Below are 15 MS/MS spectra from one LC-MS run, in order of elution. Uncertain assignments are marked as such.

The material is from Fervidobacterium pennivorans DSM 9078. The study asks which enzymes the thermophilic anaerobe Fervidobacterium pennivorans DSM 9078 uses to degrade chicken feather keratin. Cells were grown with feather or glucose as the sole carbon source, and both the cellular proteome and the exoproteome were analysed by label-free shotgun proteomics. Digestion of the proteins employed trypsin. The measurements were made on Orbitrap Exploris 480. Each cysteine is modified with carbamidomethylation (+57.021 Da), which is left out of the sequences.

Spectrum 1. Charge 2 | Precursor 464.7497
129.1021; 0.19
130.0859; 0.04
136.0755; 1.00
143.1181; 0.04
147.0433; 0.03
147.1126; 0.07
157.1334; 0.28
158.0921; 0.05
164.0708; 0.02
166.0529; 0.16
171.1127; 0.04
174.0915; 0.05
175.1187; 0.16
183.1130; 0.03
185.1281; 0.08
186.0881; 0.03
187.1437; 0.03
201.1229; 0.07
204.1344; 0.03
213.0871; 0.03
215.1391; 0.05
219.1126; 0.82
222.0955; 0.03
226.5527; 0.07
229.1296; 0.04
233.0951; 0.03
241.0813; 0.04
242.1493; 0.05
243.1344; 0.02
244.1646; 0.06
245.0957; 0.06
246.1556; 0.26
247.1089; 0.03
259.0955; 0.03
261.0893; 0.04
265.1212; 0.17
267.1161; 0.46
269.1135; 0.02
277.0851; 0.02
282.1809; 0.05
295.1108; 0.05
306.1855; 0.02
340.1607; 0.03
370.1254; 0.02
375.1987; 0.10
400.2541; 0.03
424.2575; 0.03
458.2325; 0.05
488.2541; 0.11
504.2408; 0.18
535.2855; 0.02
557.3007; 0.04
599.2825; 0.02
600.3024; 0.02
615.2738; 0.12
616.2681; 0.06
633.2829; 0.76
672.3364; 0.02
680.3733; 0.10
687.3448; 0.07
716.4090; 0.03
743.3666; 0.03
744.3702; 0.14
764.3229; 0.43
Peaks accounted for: y1 at 147.1126, y2 at 244.1646, y4 at 488.2541, y6 at 687.3448, y7 at 744.3702, b2 at 185.1281, b3 at 242.1493, y1-H2O at 129.1021, y1-NH3 at 130.0859, y4-CH4SO at 424.2575, y5-NH3 at 599.2825, y7-CH4SO at 680.3733, a2 at 157.1334
Candidate peptides:
#1 ALGAQPM[Oxidation]PK (60%)

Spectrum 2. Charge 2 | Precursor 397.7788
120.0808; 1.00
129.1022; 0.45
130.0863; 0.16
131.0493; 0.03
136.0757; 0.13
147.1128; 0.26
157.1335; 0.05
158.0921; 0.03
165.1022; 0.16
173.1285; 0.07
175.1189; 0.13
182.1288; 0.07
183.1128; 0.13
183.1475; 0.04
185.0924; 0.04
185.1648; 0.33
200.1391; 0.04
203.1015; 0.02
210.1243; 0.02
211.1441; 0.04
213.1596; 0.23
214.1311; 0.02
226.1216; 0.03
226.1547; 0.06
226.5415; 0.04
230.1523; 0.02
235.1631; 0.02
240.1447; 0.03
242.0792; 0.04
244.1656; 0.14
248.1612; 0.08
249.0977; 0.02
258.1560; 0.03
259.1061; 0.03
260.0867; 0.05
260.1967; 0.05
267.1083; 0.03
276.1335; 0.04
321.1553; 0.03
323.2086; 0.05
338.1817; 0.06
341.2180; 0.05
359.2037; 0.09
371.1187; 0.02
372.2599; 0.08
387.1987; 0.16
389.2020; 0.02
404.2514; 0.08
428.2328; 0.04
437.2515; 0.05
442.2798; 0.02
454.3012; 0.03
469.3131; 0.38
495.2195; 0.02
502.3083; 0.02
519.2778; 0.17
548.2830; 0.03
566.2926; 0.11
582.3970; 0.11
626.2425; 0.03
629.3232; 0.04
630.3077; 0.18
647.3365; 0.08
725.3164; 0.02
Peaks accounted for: none made
Candidate peptides: unidentified

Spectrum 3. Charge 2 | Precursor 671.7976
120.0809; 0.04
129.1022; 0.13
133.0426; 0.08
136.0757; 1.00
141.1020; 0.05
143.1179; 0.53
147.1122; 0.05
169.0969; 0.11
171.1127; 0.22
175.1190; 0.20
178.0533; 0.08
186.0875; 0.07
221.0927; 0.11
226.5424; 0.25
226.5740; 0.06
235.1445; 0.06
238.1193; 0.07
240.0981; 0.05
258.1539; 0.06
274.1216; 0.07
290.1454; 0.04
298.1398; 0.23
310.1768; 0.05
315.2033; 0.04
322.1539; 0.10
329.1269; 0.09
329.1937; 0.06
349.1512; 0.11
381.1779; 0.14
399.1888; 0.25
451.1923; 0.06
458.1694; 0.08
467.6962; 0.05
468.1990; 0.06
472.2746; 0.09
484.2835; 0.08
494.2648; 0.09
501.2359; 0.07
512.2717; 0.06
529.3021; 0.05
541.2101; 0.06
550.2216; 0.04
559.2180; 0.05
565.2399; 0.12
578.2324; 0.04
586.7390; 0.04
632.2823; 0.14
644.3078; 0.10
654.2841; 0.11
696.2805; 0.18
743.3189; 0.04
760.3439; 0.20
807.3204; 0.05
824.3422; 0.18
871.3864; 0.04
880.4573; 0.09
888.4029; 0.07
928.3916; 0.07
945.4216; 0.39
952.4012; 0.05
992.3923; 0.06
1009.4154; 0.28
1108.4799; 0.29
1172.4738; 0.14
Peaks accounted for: y1 at 175.1190, y2 at 322.1539, y3 at 451.1923, y4 at 565.2399, y5 at 696.2805, y6 at 824.3422, y7 at 952.4012, y8 at 1009.4154, y9 at 1172.4738, y9^2 at 586.7390, b2 at 171.1127, y2-CH4SO at 258.1539, y5-CH4SO at 632.2823, y6-NH3 at 807.3204, y7-CH4SO at 888.4029, y7-H2O^2 at 467.6962, y8-CH4SO at 945.4216, y8-NH3 at 992.3923, y9-CH4SO at 1108.4799, y9-NH3^2 at 578.2324, b5-H2O at 501.2359, b7-H2O at 760.3439, a2 at 143.1179, internal GQ at 186.0875, internal YG at 221.0927, internal YGQ at 349.1512, Y immonium at 136.0757, y7-H2O^2 isotope at 468.1990
Candidate peptides:
#1 AVYGQQMNEM[Oxidation]R (99%)
PTMs: oxidation on M10; Molecular formula: C54H87N17O19S2; Calculated mass: 1341.5806 Da; Precursor error: +0.1 ppm; Protein: Zn-dependent protease-like protein (Ferpe_1908, H9UEL4); Residues whose order the peaks leave open: A1-V2

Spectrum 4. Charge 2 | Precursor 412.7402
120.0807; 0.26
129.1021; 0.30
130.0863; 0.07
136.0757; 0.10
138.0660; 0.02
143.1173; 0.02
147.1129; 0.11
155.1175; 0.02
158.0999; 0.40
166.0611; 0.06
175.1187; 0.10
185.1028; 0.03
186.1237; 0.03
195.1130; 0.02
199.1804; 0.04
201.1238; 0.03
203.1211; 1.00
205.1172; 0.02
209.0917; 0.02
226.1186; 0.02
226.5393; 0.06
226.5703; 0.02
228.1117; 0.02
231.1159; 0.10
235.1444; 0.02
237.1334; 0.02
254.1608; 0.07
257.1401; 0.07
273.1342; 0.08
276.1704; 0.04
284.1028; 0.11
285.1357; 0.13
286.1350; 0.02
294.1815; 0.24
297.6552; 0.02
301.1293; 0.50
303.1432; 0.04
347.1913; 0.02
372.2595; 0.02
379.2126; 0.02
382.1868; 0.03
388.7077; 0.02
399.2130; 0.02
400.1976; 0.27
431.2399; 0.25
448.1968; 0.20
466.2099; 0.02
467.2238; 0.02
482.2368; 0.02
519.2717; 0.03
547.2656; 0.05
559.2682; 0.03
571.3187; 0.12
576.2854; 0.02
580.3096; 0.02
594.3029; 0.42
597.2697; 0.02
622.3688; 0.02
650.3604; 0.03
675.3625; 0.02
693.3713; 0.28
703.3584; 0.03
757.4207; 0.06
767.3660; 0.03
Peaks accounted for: none made
Candidate peptides: unknown

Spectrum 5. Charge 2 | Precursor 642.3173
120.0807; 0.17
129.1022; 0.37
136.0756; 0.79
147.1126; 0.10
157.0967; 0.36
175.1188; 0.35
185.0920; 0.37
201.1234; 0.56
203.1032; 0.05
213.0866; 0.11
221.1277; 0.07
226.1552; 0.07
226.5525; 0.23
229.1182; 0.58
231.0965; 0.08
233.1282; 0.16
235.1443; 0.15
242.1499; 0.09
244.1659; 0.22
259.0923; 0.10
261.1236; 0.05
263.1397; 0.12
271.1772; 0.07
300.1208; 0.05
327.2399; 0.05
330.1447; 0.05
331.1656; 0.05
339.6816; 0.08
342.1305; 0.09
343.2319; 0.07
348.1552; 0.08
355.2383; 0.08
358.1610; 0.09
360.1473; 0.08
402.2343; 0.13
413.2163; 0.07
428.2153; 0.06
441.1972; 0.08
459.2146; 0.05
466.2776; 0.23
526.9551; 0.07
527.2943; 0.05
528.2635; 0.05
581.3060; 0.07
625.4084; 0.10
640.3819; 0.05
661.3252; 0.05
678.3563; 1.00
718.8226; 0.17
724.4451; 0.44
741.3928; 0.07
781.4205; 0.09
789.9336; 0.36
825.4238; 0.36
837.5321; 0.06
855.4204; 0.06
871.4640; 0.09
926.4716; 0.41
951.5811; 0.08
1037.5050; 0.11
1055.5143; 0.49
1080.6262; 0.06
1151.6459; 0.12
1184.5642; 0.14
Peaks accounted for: y1 at 175.1188, y3 at 466.2776, y4 at 581.3060, y5 at 678.3563, y5^2 at 339.6816, y6 at 825.4238, y6^2 at 413.2163, y7 at 926.4716, y8 at 1055.5143, y8^2 at 528.2635, y9 at 1184.5642, b2 at 229.1182, b3 at 358.1610, y5-NH3 at 661.3252, y5-NH3^2 at 331.1656, y8-H2O at 1037.5050, b4-H2O at 441.1972, a2 at 201.1234, internal PD-CO at 185.0920, internal ET-CO at 203.1032, internal PD at 213.0866, internal ET at 231.0965, internal EE at 259.0923, F immonium at 120.0807, Y immonium at 136.0756
Candidate peptides:
#1 VEETFPDYKR (99%)
PTMs: none; Molecular formula: C58H86N14O19; Calculated mass: 1282.6194 Da; Precursor error: +0.5 ppm; Protein: Beta sliding clamp (Ferpe_1608, H9UDS4); Residues whose order the peaks leave open: Y8-K9

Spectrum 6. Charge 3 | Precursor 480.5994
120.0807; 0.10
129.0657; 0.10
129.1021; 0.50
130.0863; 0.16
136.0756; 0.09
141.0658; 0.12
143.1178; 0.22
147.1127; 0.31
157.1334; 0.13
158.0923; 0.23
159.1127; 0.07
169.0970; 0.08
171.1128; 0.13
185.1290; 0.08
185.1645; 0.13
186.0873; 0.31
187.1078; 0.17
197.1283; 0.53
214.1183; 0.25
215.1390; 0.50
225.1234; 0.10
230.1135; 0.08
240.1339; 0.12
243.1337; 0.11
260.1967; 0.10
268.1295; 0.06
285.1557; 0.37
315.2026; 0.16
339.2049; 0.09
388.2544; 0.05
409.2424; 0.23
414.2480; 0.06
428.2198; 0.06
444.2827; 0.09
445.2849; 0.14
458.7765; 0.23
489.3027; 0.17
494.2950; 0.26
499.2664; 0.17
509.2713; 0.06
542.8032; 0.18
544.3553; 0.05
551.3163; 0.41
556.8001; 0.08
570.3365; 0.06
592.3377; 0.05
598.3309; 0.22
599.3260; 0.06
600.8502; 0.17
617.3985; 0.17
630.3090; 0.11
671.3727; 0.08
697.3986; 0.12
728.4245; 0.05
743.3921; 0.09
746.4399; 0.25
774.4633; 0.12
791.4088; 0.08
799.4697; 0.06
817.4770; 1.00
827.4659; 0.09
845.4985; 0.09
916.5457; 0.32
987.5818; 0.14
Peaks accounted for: y1 at 147.1127, y3 at 315.2026, y6 at 630.3090, y7 at 743.3921, b5 at 499.2664, b6 at 598.3309, b7 at 697.3986, y1-H2O at 129.1021, y1-NH3 at 130.0863, a6 at 570.3365
Candidate peptides:
#1 GRVDAVVLDEAPAK (90%)
PTMs: none; Molecular formula: C62H106N18O21; Calculated mass: 1438.7780 Da; Precursor error: -1.1 ppm; Protein: Amino acid ABC transporter substrate-binding protein, PAAT family (Ferpe_1208, H9UCQ3); Residues whose order the peaks leave open: G1-A5, D9-A11, P12-A13

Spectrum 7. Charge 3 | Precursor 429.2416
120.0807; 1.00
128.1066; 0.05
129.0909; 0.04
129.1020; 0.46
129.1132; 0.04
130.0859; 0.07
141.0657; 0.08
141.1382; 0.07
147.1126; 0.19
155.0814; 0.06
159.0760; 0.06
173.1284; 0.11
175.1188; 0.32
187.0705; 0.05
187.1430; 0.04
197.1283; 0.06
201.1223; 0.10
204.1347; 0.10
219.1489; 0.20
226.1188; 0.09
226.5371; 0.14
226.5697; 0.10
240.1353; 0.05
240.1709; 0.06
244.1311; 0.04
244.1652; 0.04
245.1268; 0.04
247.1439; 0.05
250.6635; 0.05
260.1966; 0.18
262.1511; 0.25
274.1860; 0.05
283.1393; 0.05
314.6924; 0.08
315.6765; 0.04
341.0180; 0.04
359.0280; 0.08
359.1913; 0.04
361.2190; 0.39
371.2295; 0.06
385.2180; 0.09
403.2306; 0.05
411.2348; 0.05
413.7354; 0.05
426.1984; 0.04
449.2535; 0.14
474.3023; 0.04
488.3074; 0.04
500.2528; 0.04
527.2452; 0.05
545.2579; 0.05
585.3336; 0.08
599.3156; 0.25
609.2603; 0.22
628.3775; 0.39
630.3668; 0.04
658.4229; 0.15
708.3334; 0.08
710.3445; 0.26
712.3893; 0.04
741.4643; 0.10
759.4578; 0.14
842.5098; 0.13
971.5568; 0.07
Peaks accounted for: y1 at 175.1188, y2 at 262.1511, y3 at 361.2190, y4 at 474.3023, y6 at 628.3775, y6^2 at 314.6924, y7 at 741.4643, y7^2 at 371.2295, y8 at 842.5098, y9 at 971.5568, b2 at 187.0705, b5 at 545.2579, y2-NH3 at 245.1268, b4-H2O at 426.1984, b5-H2O at 527.2452, a2 at 159.0760, internal KET at 359.1913, R immonium at 129.1132
Candidate peptides:
#1 ADKETLAT[Dehydrated]LVSR (85%)
PTMs: dehydration on T8; Molecular formula: C55H96N16O19; Calculated mass: 1284.7038 Da; Precursor error: -0.6 ppm; Protein: S-layer protein (Ferpe_1923, H9UEM9); Residues whose order the peaks leave open: A1-D2, A7-T8

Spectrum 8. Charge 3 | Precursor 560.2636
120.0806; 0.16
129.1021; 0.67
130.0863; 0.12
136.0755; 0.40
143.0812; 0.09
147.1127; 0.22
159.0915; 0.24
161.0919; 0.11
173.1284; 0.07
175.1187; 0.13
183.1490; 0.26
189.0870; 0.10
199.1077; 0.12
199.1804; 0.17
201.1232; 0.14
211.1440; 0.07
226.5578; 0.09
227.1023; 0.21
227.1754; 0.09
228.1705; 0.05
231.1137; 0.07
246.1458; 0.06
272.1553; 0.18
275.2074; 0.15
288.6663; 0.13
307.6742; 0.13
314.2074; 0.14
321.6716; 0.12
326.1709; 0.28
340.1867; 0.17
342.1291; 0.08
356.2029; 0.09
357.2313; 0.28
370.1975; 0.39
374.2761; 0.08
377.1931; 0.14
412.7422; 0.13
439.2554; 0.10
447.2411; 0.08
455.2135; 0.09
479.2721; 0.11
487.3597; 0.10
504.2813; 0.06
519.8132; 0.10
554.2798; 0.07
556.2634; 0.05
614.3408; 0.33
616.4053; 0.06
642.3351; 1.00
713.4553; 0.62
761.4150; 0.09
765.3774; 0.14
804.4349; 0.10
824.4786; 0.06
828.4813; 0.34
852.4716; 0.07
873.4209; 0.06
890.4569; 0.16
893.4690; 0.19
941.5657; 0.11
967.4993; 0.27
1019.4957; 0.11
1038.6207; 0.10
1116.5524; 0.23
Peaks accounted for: y1 at 175.1187, y6 at 761.4150, y7 at 890.4569, y8 at 1019.4957, y9 at 1116.5524, b2 at 189.0870, a2 at 161.0919, W immonium at 159.0915
Candidate peptides:
#1 STMGWPEETEDLKR (85%)
PTMs: none; Molecular formula: C71H111N19O26S; Calculated mass: 1677.7668 Da; Precursor error: +1.3 ppm; Protein: Valine--tRNA ligase (valS, H9UBI1); Residues whose order the peaks leave open: S1-T2, M3-W5, T9-K13

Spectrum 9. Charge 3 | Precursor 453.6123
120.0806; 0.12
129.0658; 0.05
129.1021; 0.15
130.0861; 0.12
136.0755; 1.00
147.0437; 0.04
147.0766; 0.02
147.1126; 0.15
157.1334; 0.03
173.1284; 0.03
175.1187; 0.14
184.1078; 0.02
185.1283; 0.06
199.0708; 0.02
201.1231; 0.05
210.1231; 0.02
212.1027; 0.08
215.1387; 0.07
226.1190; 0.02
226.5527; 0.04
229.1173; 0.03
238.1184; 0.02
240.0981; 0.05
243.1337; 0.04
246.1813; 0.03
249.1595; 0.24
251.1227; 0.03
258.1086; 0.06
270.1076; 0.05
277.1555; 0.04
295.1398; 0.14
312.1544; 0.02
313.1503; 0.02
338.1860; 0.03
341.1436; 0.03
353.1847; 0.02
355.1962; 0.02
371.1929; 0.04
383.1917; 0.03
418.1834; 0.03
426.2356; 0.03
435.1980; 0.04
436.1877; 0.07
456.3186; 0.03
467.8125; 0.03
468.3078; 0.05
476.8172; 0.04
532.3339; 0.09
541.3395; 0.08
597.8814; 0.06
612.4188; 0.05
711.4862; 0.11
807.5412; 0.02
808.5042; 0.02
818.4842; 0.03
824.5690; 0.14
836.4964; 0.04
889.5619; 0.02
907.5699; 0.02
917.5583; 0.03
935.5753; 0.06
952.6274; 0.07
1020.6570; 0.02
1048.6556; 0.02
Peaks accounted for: y1 at 147.1126, y2 at 246.1813, y4 at 456.3186, y5 at 612.4188, y6 at 711.4862, y7 at 824.5690, y8 at 952.6274, y8^2 at 476.8172, y9^2 at 541.3395, y10^2 at 597.8814, b2 at 277.1555, y1-H2O at 129.1021, y1-NH3 at 130.0861, y7-NH3 at 807.5412, y8-NH3^2 at 468.3078, y9-H2O^2 at 532.3339, a2 at 249.1595, internal LE-CO at 215.1387, internal EQ-H2O at 240.0981, internal LE at 243.1337, internal EQ at 258.1086, internal LEQ-H2O at 353.1847, internal LEQ at 371.1929, Y immonium at 136.0755
Candidate peptides:
#1 YLEQIVRPLVK at M+1 (99%)
PTMs: none; Molecular formula: C64H108N16O16; Calculated mass: 1356.8129 Da; Protein: histidine kinase (Ferpe_1958, H9UER3); Residues whose order the peaks leave open: P8-L9

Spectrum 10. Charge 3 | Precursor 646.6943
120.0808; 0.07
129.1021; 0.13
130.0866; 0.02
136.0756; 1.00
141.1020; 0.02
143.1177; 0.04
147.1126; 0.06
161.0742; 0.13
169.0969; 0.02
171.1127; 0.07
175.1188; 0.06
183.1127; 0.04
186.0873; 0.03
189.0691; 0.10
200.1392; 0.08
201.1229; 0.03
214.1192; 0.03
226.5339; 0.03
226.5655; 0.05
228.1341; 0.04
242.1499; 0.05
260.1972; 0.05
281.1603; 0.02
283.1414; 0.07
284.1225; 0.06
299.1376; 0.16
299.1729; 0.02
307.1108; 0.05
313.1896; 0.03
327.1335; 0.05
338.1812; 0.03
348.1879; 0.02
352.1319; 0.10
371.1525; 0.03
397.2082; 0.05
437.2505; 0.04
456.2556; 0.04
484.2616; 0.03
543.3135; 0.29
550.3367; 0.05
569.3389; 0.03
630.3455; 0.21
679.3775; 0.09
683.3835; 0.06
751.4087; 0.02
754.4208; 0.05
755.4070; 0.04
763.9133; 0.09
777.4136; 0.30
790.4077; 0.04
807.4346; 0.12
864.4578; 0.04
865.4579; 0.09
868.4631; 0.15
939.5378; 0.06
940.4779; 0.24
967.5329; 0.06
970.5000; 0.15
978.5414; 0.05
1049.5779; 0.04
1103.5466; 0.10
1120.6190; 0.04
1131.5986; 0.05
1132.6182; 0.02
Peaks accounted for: y1 at 147.1126, y3 at 348.1879, y10 at 1131.5986, y14^2 at 763.9133, b2 at 228.1341, b3 at 299.1729, y1-H2O at 129.1021, y1-NH3 at 130.0866, b3-H2O at 281.1603, a2 at 200.1392
Candidate peptides:
#1 QVALPANIDAQLKDISNK (75%)

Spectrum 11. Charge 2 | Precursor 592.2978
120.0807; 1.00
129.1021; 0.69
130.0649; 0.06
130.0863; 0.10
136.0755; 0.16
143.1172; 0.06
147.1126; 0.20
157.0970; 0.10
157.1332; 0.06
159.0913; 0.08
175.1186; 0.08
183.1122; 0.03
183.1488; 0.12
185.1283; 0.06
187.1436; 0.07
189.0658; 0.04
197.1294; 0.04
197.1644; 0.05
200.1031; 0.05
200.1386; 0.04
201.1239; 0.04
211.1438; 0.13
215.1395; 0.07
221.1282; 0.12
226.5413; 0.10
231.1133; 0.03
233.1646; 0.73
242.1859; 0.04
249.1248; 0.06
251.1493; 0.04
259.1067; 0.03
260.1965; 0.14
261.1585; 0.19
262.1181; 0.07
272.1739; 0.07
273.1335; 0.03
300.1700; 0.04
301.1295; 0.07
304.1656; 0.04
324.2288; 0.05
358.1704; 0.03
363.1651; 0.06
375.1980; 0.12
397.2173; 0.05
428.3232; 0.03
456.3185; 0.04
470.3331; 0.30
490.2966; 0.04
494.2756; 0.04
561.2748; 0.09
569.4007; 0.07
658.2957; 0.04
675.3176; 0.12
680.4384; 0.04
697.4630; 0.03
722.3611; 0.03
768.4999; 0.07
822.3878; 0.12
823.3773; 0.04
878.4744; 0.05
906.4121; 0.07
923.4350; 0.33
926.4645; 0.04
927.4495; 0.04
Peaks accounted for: y1 at 147.1126, y3 at 375.1980, y4 at 561.2748, y5 at 675.3176, y6 at 822.3878, b2 at 261.1585, b7 at 923.4350, y1-H2O at 129.1021, y1-NH3 at 130.0863, y3-NH3 at 358.1704, y5-NH3 at 658.2957, b7-NH3 at 906.4121, a2 at 233.1646, internal IT-CO at 187.1436, internal IT-H2O at 197.1294, internal IT at 215.1395, internal FN at 262.1181, internal NW-CO at 273.1335, internal NW at 301.1295, internal TFN at 363.1651, F immonium at 120.0807, W immonium at 159.0913
Candidate peptides:
#1 FITFNWNNK (99%)
PTMs: none; Molecular formula: C57H78N14O14; Calculated mass: 1182.5822 Da; Precursor error: -1.0 ppm; Protein: ABC-type dipeptide transport system, periplasmic component (Ferpe_1837, H9UEE5); Residues whose order the peaks leave open: F1-I2

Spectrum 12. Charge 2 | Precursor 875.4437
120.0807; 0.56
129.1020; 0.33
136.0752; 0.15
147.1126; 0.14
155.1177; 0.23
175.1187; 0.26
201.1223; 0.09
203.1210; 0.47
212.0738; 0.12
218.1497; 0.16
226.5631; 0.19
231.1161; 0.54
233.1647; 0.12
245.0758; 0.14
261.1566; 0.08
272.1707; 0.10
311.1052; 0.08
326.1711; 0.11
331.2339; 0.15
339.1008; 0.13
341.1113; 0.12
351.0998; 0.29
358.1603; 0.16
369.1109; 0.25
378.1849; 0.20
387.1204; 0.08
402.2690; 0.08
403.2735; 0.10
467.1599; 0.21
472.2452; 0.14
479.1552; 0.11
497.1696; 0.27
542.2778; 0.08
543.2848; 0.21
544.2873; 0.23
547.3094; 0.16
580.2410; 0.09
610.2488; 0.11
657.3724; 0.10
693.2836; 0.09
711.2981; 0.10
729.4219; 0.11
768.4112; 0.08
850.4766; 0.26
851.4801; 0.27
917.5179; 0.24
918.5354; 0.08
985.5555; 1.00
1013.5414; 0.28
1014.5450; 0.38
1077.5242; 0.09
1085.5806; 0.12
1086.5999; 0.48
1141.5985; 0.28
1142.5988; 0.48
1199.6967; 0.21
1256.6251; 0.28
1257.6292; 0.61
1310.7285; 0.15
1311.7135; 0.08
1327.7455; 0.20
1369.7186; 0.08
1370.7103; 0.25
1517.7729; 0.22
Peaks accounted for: y1 at 175.1187, y7 at 850.4766, y8 at 1013.5414, y10 at 1141.5985, y11 at 1256.6251, y12 at 1369.7186, b2 at 231.1161, b3 at 378.1849, a2 at 203.1210, F immonium at 120.0807, Y immonium at 136.0752, y7 isotope at 851.4801, y8 isotope at 1014.5450, y10 isotope at 1142.5988, y11 isotope at 1257.6292, y12 isotope at 1370.7103
Candidate peptides:
#1 VMFLDGAYGTELFKR at M+3 (90%)
PTMs: none; Molecular formula: C81H123N19O22S; Calculated mass: 1745.8811 Da; Protein: Methionine synthase (Ferpe_0975, H9UC42); Residues whose order the peaks leave open: V1-M2, G6-A7, G9-K14

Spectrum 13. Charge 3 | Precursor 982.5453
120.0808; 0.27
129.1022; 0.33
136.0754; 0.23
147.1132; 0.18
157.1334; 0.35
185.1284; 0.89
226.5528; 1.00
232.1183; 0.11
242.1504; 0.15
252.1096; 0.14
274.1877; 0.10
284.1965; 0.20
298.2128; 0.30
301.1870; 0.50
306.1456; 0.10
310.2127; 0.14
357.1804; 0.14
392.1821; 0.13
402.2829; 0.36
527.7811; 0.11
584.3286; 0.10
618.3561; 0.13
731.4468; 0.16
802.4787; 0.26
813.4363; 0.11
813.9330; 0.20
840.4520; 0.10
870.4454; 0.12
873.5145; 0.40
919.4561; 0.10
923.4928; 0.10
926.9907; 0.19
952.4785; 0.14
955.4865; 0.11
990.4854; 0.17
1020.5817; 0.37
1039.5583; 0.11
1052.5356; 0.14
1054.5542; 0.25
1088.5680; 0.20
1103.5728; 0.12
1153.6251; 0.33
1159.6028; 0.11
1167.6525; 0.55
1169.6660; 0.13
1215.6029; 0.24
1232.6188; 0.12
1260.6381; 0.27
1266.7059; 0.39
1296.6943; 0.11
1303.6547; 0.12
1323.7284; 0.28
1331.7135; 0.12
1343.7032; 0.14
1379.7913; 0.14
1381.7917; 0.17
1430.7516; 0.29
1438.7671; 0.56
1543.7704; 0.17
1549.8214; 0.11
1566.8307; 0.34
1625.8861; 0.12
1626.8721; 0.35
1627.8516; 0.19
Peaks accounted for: y1 at 147.1132, y3 at 402.2829, y5 at 618.3561, y6 at 731.4468, y7 at 802.4787, y8 at 873.5145, y9 at 1020.5817, y10 at 1167.6525, y10^2 at 584.3286, y13 at 1438.7671, y14 at 1566.8307, y24^2 at 1331.7135, b2 at 185.1284, b3 at 284.1965, b9 at 955.4865, b10 at 1054.5542, b10^2 at 527.7811, b11 at 1153.6251, b12 at 1266.7059, b13 at 1379.7913, b16^2 at 840.4520, y1-H2O at 129.1022, a2 at 157.1334, internal IQ at 242.1504, F immonium at 120.0808
Candidate peptides:
#1 LAVANENDKVVLIQN[Deamidated]GVFFAALTDVRK (80%)

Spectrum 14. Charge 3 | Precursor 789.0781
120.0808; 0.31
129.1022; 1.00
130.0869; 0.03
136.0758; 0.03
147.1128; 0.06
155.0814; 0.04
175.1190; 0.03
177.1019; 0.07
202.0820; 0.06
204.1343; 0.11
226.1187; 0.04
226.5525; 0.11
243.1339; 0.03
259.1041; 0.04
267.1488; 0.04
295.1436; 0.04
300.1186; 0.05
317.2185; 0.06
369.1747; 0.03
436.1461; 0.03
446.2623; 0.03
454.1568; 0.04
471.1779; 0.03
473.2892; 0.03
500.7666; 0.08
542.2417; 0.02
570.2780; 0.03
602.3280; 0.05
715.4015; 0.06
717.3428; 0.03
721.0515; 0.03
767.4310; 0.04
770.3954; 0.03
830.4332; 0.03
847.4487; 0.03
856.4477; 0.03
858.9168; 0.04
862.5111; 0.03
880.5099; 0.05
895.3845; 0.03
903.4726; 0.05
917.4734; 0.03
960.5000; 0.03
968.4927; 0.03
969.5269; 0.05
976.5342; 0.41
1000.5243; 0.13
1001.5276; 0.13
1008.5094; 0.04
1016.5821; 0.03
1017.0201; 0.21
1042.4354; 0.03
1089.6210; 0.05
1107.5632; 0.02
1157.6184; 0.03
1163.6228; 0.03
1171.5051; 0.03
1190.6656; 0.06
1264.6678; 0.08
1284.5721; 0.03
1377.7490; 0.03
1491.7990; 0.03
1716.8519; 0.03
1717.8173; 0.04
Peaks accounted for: y1 at 147.1128, y2 at 204.1343, y3 at 317.2185, y4 at 446.2623, y7 at 862.5111, y9 at 1163.6228, y10 at 1264.6678, y11 at 1377.7490, y12 at 1491.7990, y16^2 at 968.4927, y17^2 at 1017.0201, y18^3 at 721.0515, y1-H2O at 129.1022, y1-NH3 at 130.0869, y17-NH3^2 at 1008.5094, a2 at 177.1019, internal PSD at 300.1186, internal PSDLE at 542.2417, F immonium at 120.0808
Candidate peptides:
#1 GFKPSDLENITWDRFIEIGK (99%)
PTMs: none; Molecular formula: C109H165N27O32; Calculated mass: 2364.2114 Da; Precursor error: +0.5 ppm; Protein: ABC-type sugar transport system, periplasmic component (Ferpe_1216, H9UCR1); Residues whose order the peaks leave open: G1-F2, S5-E8, W12-D13, R14-I16

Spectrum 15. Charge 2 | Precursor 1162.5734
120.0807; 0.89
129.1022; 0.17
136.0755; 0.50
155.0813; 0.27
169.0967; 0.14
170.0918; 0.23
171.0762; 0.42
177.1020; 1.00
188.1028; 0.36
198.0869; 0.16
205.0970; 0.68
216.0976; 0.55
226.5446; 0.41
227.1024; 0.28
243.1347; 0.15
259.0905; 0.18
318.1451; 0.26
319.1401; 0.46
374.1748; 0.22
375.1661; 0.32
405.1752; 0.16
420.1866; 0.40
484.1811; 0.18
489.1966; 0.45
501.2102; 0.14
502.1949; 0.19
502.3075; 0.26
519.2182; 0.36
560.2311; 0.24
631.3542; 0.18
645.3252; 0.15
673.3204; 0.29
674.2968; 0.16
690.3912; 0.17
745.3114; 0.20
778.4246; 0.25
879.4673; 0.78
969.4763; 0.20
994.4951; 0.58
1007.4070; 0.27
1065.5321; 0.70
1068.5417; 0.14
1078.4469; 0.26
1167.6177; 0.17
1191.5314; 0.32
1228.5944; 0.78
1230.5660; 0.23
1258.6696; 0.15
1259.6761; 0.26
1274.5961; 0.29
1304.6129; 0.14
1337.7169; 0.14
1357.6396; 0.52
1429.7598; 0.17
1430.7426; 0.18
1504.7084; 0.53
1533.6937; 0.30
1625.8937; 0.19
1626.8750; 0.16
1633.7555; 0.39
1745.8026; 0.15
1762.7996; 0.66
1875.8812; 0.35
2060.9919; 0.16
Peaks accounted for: y9 at 969.4763, y10 at 1068.5417, y11 at 1167.6177, y13 at 1337.7169, y1-H2O at 129.1022, F immonium at 120.0807
Candidate peptides:
#1 ETADLDAAAEGIVVSAFGFQGQK (60%)